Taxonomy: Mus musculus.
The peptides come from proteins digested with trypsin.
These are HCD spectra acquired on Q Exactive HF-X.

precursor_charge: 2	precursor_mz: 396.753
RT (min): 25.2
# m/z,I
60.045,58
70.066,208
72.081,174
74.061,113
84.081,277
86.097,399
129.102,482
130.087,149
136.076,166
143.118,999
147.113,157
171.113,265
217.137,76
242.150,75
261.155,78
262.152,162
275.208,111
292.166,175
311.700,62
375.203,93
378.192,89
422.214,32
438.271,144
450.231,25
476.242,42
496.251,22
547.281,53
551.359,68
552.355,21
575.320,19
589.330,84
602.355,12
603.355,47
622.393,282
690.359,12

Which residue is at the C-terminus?
K, that is, lysine.

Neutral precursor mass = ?
791.491 Da, which is the difference m/z − 1.00728 multiplied by 2.

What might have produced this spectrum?
GIAIYKK, very strong, 98%

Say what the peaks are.
a2 (143.118), y1-H2O (129.102), Imm-L/I (86.097), y5 (622.393), Imm-K-NH3 (84.081), b2 (171.113), YK internal (292.166), Imm-Y (136.076), y1 (147.113), y1-NH3 (130.087), y3 (438.271), y2 (275.208), b3 (242.150), y4 (551.359), y5²⁺ (311.700)

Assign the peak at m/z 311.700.
It is y5²⁺ at m/z 311.700: the last 5 residues (AIYKK), charge 2+.